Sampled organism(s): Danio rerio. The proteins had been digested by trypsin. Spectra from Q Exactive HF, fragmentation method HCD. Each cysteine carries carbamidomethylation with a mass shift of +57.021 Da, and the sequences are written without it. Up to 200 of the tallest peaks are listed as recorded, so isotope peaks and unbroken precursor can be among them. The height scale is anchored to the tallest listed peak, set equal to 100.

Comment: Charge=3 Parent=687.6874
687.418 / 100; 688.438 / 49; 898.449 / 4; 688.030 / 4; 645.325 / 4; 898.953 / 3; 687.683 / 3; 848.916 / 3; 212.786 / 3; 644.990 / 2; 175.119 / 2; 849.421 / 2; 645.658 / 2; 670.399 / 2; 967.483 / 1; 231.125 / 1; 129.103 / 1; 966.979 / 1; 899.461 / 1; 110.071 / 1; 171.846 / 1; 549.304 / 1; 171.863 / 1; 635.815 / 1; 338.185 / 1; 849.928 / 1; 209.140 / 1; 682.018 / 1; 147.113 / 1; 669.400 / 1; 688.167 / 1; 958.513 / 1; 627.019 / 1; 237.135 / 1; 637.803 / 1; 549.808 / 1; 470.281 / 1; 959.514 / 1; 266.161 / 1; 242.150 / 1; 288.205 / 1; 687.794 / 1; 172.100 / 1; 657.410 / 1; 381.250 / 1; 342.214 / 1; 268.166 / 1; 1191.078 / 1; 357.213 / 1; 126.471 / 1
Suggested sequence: KHVSEQDRPEEGLGPNIR (confidence 0.90)
Elemental formula: C86H141N29O30
Theoretical neutral mass: 2060.0399 Da
Precursor mass error: +0.2 ppm
Matched intensity: 16%
Taxon: Danio rerio
Annotated peaks:
m/z 110.071: immonium H
m/z 175.119: y1
m/z 266.161: b2
m/z 268.166: internal-LGP
m/z 288.205: y2
m/z 644.990: y17^3
m/z 645.325: y17^3 13C
m/z 645.658: y17^3 13C2
m/z 669.400: y6
m/z 682.018: precursor-NH3^3
m/z 687.683: precursor^3
m/z 848.916: y15^2
m/z 849.421: y15^2 13C
m/z 849.928: y15^2 13C2
m/z 898.449: y16^2
m/z 898.953: y16^2 13C
m/z 899.461: y16^2 13C2
m/z 966.979: y17^2
m/z 967.483: y17^2 13C